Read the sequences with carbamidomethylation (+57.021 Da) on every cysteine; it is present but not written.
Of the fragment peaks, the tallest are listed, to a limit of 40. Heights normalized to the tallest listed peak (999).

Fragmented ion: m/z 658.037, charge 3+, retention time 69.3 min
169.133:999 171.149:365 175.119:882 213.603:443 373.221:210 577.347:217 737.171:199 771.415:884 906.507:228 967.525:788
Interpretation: VVIAGHIDTVPVNGNLPTR
Chance of being right: 90%
Alternative assignments: none in contention
Modified residues: none
Molecular formula: C87H146N26O26
Calculated mass: 1971.0902 Da
Share of listed intensity explained: 53%
Backbone bonds with an ion: 5 of 18
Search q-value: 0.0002
Interpreted peaks: 175.119 y1 | 373.221 y3 | 771.415 y7 | 577.347 b6 | 906.507 b9 | 171.149 a2

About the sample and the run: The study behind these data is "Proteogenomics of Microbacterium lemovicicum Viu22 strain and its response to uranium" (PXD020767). Source species: Microbacterium sp. LEw-1055. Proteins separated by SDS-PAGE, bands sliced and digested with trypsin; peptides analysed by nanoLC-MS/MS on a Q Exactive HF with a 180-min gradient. Experimental condition: strain: Viu22. Digestion enzyme: trypsin. The instrument used was Q Exactive HF.